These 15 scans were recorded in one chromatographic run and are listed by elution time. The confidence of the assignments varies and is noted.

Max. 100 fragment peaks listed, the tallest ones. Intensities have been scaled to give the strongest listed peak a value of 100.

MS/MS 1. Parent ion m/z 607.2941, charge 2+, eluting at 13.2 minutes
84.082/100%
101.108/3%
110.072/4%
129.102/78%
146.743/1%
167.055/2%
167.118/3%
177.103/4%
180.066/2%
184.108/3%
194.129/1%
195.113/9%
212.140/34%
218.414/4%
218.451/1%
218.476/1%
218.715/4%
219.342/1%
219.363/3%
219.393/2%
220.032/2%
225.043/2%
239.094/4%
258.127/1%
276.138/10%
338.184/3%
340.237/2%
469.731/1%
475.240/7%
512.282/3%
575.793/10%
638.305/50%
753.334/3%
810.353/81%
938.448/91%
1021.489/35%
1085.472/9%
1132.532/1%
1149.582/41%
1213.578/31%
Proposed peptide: KM[Oxidation]KGDYHRY [99%]
Calculated monoisotopic mass: 1212.5710 Da
Explained intensity: 72%
Cleavages seen: 7 of 8
Residues the ladder does not order: R8-Y9
Ions assigned:
mz,ion
84.08,imm. K-NH3
101.11,a1
110.07,imm. H
212.14,b2-CH4SO
258.13,b2-H2O
276.14,b2
338.18,y2
340.24,b3-CH4SO
469.73,y7(2+)
475.24,y3
512.28,b5-CH4SO
638.31,y4
753.33,y5
810.35,y6
938.45,y7
1021.49,y8-CH4SO
1085.47,y8
1213.58,precursor

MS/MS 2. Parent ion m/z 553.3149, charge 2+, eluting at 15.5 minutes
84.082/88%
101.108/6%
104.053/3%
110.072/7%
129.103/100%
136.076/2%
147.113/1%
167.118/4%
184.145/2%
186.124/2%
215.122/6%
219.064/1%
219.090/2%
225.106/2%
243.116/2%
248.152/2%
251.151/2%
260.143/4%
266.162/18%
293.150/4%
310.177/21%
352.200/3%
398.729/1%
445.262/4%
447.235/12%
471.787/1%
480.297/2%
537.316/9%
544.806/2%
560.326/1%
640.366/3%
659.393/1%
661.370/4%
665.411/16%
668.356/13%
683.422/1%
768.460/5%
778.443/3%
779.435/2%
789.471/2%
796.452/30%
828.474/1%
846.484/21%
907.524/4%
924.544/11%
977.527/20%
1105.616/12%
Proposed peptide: KMGKTIHKY [99%]
Calculated monoisotopic mass: 1104.6114 Da
Explained intensity: 60%
Cleavages seen: 8 of 8
Residues the ladder does not order: none
Ions assigned:
mz,ion
84.08,imm. K-NH3
101.11,a1
104.05,imm. M
110.07,imm. H
136.08,imm. Y
243.12,b2-NH3
260.14,b2
293.15,y2-NH3
310.18,y2
352.20,internal-TIH
398.73,b7(2+)
445.26,b4
447.24,y3
480.30,internal-KTIH
544.81,precursor-NH3(2+)
560.33,y4
659.39,b6
661.37,y5
768.46,a7
778.44,b7-H2O
779.44,b7-NH3
789.47,y6
796.45,b7
828.47,y7-H2O
846.48,y7
907.52,b8-NH3
924.54,b8
977.53,y8
1105.62,precursor

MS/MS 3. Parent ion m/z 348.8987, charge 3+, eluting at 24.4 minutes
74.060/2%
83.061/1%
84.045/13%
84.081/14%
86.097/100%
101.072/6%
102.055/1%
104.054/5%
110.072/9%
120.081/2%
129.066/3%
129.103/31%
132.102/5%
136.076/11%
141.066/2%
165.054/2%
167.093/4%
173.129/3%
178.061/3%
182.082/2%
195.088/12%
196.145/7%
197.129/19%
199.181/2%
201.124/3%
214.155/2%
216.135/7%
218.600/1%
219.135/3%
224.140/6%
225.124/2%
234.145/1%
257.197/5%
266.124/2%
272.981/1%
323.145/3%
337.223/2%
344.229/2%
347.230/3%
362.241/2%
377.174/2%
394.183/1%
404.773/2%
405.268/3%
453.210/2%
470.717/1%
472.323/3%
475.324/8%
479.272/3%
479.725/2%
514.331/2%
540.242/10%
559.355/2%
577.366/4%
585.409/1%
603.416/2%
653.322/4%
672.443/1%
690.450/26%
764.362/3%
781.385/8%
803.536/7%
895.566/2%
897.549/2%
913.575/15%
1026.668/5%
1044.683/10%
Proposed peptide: QLISKKKSL [99%]
Calculated monoisotopic mass: 1043.6703 Da
Explained intensity: 58%
Cleavages seen: 7 of 8
Residues the ladder does not order: Q1-L2
Ions assigned:
mz,ion
84.05,imm. Q-NH3
84.08,imm. K-NH3
86.10,imm. L/I
101.07,a1
132.10,y1
201.12,y2-H2O
214.16,a2
216.14,internal-SK
219.14,y2
224.14,b2-H2O
225.12,b2-NH3
257.20,internal-KK
337.22,b3-H2O
344.23,internal-SKK
347.23,y3
404.77,b7-H2O(2+)
405.27,b7-NH3(2+)
472.32,internal-SKKK
475.32,y4
585.41,y5-H2O
603.42,y5
672.44,y6-H2O
690.45,y6
803.54,y7
895.57,b8-H2O
913.58,b8
1044.68,precursor

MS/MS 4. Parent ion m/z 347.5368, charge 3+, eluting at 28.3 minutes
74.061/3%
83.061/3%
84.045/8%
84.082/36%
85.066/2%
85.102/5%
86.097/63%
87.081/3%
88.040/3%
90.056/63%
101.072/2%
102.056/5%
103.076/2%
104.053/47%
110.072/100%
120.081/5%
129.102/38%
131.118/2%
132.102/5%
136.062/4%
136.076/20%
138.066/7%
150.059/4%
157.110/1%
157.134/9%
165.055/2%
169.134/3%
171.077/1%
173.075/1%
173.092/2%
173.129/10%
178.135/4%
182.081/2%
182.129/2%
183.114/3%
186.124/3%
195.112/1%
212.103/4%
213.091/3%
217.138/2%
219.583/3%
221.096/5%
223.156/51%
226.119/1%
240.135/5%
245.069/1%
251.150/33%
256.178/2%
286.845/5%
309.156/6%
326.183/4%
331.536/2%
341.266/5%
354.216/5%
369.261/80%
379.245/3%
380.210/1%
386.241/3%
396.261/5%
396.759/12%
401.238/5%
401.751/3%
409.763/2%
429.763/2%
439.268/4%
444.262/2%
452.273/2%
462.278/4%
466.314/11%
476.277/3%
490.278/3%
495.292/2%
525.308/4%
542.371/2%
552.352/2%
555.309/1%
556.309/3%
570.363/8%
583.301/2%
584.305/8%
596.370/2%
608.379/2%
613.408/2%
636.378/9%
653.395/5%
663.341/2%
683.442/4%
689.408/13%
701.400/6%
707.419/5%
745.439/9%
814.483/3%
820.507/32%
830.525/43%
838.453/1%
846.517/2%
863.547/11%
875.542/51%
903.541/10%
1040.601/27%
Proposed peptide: HIKEKALMA [99%]
Calculated monoisotopic mass: 1039.5848 Da
Explained intensity: 52%
Cleavages seen: 7 of 8
Residues the ladder does not order: E4-K5
Ions assigned:
mz,ion
84.05,imm. E-H2O
84.08,imm. K-NH3
86.10,imm. L/I
90.06,y1
102.06,imm. E
104.05,imm. M
110.07,imm. H
221.10,y2
223.16,a2
251.15,b2
354.22,b6(2+)
379.25,b3
386.24,internal-KEK
401.75,b7-H2O(2+)
444.26,internal-KALM
452.27,y8(2+)
476.28,b8(2+)
490.28,b4-H2O
636.38,b5
689.41,b6-H2O
707.42,b6
820.51,b7
903.54,y8
1040.60,precursor

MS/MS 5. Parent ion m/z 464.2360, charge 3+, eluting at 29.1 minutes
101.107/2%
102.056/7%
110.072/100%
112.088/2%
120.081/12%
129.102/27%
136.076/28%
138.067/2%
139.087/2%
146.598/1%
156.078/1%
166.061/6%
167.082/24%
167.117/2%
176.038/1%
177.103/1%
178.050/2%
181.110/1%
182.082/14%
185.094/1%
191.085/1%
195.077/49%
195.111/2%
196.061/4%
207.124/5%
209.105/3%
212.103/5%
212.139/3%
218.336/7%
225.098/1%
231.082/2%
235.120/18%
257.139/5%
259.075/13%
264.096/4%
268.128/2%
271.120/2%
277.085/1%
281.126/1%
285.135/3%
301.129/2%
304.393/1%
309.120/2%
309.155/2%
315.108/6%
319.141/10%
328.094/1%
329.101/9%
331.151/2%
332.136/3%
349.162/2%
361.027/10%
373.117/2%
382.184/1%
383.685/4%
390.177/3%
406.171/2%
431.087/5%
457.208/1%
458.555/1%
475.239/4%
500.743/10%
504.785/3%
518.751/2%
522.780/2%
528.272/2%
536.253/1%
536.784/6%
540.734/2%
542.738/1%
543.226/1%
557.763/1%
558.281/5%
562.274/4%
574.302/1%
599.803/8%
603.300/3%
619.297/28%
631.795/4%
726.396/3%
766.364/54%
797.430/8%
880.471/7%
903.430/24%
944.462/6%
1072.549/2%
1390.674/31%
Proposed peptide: KM[Oxidation]AEANRALAHY [99%]
Calculated monoisotopic mass: 1389.6823 Da
Explained intensity: 30%
Cleavages seen: 7 of 11
Residues the ladder does not order: A3-N6, A8-L9
Ions assigned:
mz,ion
101.11,a1
102.06,imm. E
110.07,imm. H
112.09,imm. R-NH3
136.08,imm. Y
182.08,y1
212.14,b2-CH4SO
301.13,y2-H2O
319.14,y2
331.15,b6(2+)
390.18,y3
458.56,precursor-NH3(3+)
528.27,b10-NH3(2+)
536.78,b10(2+)
558.28,y10(2+)
574.30,y5
599.80,y11-CH4SO(2+)
631.80,y11(2+)
1072.55,b10
Likely interfering peptide: EM[Oxidation]NPHFGSHRY, charge 3, m/z 464.21; its peaks: b2 277.09, y3 475.24, y4 562.27, y5 619.30, y6 766.36

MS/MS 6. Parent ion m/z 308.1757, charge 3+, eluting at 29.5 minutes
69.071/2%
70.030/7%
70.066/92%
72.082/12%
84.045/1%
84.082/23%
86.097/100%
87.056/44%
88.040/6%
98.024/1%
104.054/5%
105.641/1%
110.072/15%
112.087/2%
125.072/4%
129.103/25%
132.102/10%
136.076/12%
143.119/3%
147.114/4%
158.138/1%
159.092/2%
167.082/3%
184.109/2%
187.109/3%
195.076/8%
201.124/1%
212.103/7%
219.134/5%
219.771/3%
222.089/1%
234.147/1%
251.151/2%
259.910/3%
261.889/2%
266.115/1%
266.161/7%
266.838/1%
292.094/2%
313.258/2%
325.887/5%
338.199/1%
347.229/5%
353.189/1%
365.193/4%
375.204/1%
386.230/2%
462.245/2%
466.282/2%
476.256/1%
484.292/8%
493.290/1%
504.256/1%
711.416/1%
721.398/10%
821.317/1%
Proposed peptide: NPNLHKSL [98%]
Calculated monoisotopic mass: 921.5032 Da
Explained intensity: 72%
Cleavages seen: 5 of 7
Residues the ladder does not order: N1-P2, N3-L4
Ions assigned:
mz,ion
70.07,imm. P
84.08,imm. K-NH3
86.10,imm. L/I
87.06,a1
110.07,imm. H
132.10,y1
184.11,a2
195.08,b2-NH3
201.12,y2-H2O
212.10,b2
219.13,y2
251.15,internal-LH
266.16,internal-HK
347.23,y3
365.19,internal-NLH
462.25,internal-PNLH
466.28,y4-H2O
484.29,y4
493.29,internal-NLHK
711.42,y6

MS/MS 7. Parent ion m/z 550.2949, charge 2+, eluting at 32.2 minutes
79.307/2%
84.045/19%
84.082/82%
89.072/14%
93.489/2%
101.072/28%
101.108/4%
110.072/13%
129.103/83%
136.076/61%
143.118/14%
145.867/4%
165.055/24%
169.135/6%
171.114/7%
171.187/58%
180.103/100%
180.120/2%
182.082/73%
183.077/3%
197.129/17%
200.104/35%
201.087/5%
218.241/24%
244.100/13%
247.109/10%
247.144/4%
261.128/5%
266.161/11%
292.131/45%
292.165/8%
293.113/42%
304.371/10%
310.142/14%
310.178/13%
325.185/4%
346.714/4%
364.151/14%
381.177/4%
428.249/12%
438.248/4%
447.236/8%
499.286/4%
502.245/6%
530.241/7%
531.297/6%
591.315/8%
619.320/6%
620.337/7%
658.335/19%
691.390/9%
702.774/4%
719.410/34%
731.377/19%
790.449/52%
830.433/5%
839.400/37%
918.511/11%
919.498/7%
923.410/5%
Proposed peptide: KYKEAVAQY [98%]
Calculated monoisotopic mass: 1098.5710 Da
Explained intensity: 45%
Cleavages seen: 5 of 8
Residues the ladder does not order: K1-Y2, K3-A5
Ions assigned:
mz,ion
84.05,imm. E-H2O
84.08,imm. K-NH3
101.07,imm. Q
101.11,a1
136.08,imm. Y
182.08,y1
292.13,y2-H2O
292.17,b2
293.11,y2-NH3
310.14,y2
364.15,y3-NH3
381.18,y3
428.25,internal-KEAV
531.30,b4-H2O
620.34,b5
719.41,b6
790.45,b7
918.51,b8

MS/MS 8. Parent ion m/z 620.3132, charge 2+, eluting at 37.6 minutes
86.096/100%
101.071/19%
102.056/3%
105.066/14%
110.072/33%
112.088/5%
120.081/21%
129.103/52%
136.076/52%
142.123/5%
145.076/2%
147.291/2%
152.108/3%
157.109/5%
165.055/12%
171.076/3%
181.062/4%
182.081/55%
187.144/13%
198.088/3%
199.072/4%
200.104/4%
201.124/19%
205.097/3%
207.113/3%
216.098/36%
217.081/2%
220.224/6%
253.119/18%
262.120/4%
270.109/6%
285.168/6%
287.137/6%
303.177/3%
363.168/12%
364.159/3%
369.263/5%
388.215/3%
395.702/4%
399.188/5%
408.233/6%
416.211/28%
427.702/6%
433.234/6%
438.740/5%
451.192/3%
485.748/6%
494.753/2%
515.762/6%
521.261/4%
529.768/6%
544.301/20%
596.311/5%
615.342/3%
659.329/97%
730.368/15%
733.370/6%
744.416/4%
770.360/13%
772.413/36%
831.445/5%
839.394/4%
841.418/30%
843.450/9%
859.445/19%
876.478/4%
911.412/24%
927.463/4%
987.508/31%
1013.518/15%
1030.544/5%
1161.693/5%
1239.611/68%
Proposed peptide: RQMKDISQAY [99%]
Calculated monoisotopic mass: 1238.6078 Da
Explained intensity: 63%
Cleavages seen: 8 of 9
Residues the ladder does not order: R1-Q2
Ions assigned:
mz,ion
86.10,imm. L/I
101.07,imm. Q
112.09,imm. R-NH3
136.08,imm. Y
182.08,y1
198.09,internal-SQ-H2O
200.10,internal-QA
201.12,internal-IS
216.10,internal-SQ
253.12,y2
285.17,b2
287.14,internal-SQA
363.17,y3-H2O
388.22,a3
399.19,b3-NH3
416.21,b3
485.75,b8-NH3(2+)
521.26,b9-NH3(2+)
529.77,b9(2+)
544.30,b4
659.33,b5
744.42,a6
772.41,b6
831.45,a7
859.45,b7
987.51,b8
1239.61,precursor

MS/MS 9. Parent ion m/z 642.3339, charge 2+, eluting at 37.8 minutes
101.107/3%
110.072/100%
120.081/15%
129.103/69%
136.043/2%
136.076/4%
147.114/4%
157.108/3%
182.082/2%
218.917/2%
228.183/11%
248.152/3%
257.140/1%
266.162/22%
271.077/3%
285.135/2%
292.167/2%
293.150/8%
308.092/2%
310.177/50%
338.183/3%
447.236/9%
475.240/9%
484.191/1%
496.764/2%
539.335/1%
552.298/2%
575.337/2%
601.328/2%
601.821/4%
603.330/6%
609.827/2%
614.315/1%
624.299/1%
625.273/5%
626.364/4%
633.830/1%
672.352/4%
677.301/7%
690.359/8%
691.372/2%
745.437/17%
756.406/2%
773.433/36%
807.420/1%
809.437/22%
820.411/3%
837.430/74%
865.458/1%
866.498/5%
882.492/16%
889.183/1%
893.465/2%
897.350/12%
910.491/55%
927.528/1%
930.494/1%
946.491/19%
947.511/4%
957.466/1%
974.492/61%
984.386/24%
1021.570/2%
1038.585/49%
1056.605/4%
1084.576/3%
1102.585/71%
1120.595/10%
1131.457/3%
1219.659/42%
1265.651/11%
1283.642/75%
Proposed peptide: RVM[Oxidation]TVSFHKY [99%]
Calculated monoisotopic mass: 1282.6492 Da
Explained intensity: 64%
Cleavages seen: 5 of 9
Residues the ladder does not order: R1-V5
Ions assigned:
mz,ion
101.11,imm. K
110.07,imm. H
120.08,imm. F
136.08,imm. Y
182.08,y1
228.18,a2
257.14,internal-FH-CO
266.16,internal-HK
285.14,internal-FH
292.17,y2-H2O
293.15,y2-NH3
310.18,y2
447.24,y3
539.34,b5-CH4SO
575.34,a5
603.33,b5
626.36,b6-CH4SO
672.35,b6-H2O
690.36,b6
773.43,b7-CH4SO
809.44,a7
820.41,b7-NH3
837.43,b7
910.49,b8-CH4SO
946.49,a8
957.47,b8-NH3
974.49,b8
1038.59,b9-CH4SO
1084.58,b9-H2O
1102.59,b9

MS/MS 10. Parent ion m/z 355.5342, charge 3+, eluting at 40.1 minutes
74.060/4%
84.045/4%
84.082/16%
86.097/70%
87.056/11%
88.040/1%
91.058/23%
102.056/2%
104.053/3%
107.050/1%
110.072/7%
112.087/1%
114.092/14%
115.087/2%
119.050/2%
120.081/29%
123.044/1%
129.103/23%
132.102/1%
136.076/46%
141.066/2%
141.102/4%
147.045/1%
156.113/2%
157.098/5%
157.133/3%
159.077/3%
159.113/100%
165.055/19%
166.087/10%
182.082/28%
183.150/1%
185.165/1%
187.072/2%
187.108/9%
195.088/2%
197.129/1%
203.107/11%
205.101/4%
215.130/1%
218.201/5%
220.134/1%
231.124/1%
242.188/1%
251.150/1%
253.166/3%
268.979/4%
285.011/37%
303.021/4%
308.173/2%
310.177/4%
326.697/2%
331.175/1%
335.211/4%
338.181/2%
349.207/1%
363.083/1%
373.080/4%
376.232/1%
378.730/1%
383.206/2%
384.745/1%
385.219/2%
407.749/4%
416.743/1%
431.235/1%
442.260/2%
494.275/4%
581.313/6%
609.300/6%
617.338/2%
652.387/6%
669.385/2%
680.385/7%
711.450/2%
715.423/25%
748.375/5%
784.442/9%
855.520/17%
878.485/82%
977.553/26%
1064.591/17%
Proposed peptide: no confident match

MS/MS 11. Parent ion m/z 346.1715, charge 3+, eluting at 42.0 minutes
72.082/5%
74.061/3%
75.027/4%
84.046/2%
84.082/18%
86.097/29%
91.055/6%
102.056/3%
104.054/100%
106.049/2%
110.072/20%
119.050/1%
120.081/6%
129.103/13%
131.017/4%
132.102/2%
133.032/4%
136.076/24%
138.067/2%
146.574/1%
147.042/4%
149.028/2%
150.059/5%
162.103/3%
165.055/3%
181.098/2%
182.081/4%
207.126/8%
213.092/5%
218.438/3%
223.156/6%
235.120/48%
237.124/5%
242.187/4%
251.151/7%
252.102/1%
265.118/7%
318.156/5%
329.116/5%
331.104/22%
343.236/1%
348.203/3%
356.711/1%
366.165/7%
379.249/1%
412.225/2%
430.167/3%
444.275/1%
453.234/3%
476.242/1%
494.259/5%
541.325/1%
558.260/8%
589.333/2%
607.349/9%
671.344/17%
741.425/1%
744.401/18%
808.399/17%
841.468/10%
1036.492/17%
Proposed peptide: MPHIKTYM[Oxidation] [99%]
Calculated monoisotopic mass: 1035.4882 Da
Explained intensity: 67%
Cleavages seen: 6 of 7
Residues the ladder does not order: Y7-M8
Ions assigned:
mz,ion
74.06,imm. T
84.08,imm. K-NH3
86.10,imm. L/I
102.06,y1-CH4SO
104.05,imm. M
110.07,imm. H
136.08,imm. Y
207.13,internal-PH-CO
223.16,internal-HI-CO
235.12,internal-PH
242.19,internal-IK
251.15,internal-HI
265.12,y2-CH4SO
329.12,y2
343.24,internal-IKT
348.20,internal-PHI
366.17,b3
379.25,internal-HIK
430.17,y3
453.23,y7(2+)
558.26,y4
589.33,b5-H2O
607.35,b5
671.34,y5
808.40,y6

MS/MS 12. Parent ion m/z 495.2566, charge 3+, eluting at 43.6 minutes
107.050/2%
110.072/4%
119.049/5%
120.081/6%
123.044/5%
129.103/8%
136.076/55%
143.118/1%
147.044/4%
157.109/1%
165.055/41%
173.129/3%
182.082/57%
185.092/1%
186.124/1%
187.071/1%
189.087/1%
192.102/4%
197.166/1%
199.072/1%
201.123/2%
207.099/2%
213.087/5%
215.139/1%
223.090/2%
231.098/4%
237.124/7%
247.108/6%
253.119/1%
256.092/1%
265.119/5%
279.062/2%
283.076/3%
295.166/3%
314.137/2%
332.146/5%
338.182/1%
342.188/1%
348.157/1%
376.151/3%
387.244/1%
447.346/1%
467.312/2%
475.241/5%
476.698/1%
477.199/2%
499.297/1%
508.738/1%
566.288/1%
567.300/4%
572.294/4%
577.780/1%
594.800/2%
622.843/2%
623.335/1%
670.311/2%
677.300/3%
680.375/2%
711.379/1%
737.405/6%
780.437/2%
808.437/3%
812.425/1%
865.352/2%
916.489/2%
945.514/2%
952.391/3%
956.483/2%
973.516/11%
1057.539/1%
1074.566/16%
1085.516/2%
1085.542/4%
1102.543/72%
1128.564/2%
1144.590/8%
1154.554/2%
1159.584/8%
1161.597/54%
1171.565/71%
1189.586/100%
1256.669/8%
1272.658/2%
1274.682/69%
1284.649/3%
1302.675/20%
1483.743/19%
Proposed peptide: RQRSLSTSGESLY [90%]
Calculated monoisotopic mass: 1482.7427 Da
Explained intensity: 71%
Cleavages seen: 5 of 12
Residues the ladder does not order: R1-S8
Ions assigned:
mz,ion
136.08,imm. Y
173.13,internal-SL-CO
182.08,y1
187.07,internal-GE
189.09,internal-ST
201.12,internal-SL
295.17,y2
711.38,b6-NH3
812.43,b7-NH3
916.49,b8
956.48,b9-NH3
973.52,b9
1074.57,a10
1085.54,b10-NH3
1102.54,b10
1161.60,a11
1171.57,b11-H2O
1189.59,b11
1274.68,a12
1284.65,b12-H2O
1302.68,b12
1483.74,precursor
Likely interfering peptide: RANPQLGAY, charge 2, m/z 495.26; its peaks: y2 253.12, b3 342.19, b5 567.30, b7 737.41, b8 808.44

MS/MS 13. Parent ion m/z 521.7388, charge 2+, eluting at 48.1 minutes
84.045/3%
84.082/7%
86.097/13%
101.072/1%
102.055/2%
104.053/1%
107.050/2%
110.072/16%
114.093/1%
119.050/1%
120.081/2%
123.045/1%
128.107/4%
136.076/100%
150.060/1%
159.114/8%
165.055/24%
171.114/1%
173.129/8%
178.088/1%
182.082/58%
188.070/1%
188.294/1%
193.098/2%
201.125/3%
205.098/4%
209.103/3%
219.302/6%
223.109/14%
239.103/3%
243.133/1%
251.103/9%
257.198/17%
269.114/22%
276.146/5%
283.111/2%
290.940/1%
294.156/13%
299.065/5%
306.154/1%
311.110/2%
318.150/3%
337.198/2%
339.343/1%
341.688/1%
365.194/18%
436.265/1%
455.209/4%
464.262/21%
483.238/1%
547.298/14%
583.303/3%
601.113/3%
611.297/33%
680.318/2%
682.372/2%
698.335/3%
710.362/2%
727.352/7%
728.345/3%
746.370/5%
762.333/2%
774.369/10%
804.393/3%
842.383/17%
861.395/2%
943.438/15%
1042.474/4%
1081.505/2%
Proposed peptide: GVHAVM[Oxidation]YSY [99%]
Calculated monoisotopic mass: 1041.4590 Da
Explained intensity: 64%
Cleavages seen: 6 of 8
Residues the ladder does not order: G1-H3
Ions assigned:
mz,ion
104.05,imm. M
110.07,imm. H
136.08,imm. Y
171.11,internal-AV
182.08,y1
209.10,internal-HA
251.10,y2-H2O
269.11,y2
276.15,b3-H2O
294.16,b3
306.15,b6(2+)
318.15,internal-AVM[Oxidation]
337.20,a4
365.19,b4
436.27,a5
455.21,internal-HAVM[Oxidation]
464.26,b5
547.30,b6-CH4SO
583.30,a6
611.30,b6
710.36,b7-CH4SO
746.37,a7
774.37,b7
861.40,b8
1042.47,precursor

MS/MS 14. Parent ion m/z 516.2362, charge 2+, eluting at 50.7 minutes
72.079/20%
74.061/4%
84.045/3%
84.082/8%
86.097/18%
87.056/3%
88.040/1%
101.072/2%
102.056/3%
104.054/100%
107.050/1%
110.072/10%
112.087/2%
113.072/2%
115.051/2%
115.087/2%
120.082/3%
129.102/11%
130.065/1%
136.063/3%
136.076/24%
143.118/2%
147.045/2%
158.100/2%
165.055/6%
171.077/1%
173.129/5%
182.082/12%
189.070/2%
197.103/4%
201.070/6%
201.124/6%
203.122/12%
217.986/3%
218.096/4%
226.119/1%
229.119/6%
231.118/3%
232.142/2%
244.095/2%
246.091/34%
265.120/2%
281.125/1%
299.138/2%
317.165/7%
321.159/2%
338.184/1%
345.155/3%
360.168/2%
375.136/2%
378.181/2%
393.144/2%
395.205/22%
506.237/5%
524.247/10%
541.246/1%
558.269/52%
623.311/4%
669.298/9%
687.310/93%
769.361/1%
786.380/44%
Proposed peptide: GGMVEYGRY [99%]
Calculated monoisotopic mass: 1030.4542 Da
Explained intensity: 74%
Cleavages seen: 7 of 8
Residues the ladder does not order: none
Ions assigned:
mz,ion
84.05,imm. E-H2O
87.06,a2
102.06,imm. E
104.05,imm. M
112.09,imm. R-NH3
115.05,b2
136.08,imm. Y
182.08,y1
189.07,internal-GM
201.12,internal-VE-CO
203.12,internal-MV-CO
218.10,a3
229.12,internal-VE
231.12,internal-MV
246.09,b3
321.16,y2-NH3
338.18,y2
378.18,y3-NH3
395.21,y3
506.24,internal-EYGR
541.25,y4-NH3
558.27,y4
669.30,y5-H2O
687.31,y5
769.36,y6-NH3
786.38,y6

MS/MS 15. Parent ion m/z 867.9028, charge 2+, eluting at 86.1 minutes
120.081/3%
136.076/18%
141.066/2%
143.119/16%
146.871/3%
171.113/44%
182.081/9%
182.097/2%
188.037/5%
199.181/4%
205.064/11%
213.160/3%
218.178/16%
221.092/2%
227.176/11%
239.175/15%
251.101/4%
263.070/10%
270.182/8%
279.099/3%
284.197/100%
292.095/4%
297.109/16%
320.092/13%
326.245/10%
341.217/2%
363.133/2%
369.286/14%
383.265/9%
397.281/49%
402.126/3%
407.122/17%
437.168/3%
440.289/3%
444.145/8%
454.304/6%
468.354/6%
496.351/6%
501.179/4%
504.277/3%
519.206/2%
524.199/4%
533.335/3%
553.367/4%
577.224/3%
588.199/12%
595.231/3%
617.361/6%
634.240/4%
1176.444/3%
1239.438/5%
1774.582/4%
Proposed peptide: AVLLVGYGTDSASGM[Oxidation]DY [99%]
Calculated monoisotopic mass: 1733.7818 Da
Explained intensity: 81%
Cleavages seen: 9 of 16
Residues the ladder does not order: A1-V2, Y7-A12, S13-G14
Ions assigned:
mz,ion
136.08,imm. Y
143.12,a2
171.11,b2
182.08,y1
199.18,internal-LL-CO
205.06,internal-GM[Oxidation]
213.16,internal-VL
221.09,internal-GY
227.18,internal-LL
263.07,internal-M[Oxidation]D
270.18,internal-LVG
279.10,y2-H2O
284.20,b3
292.10,internal-SGM[Oxidation]
297.11,y2
320.09,internal-GM[Oxidation]D
326.25,internal-VLL
363.13,internal-ASGM[Oxidation]
369.29,a4
383.27,internal-LLVG
397.28,b4
407.12,internal-SGM[Oxidation]D
437.17,y4-CH4SO
444.15,y3
468.35,a5
496.35,b5
524.20,y5-CH4SO
553.37,b6
588.20,y5
1239.44,y12

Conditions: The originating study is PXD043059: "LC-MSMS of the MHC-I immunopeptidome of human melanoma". Sample origin: Homo sapiens. Sample conditions: extract: MHC class I immunoprecipitated peptides. Take into account that no protease digestion was applied to these peptides. Source instrument: orbitrap.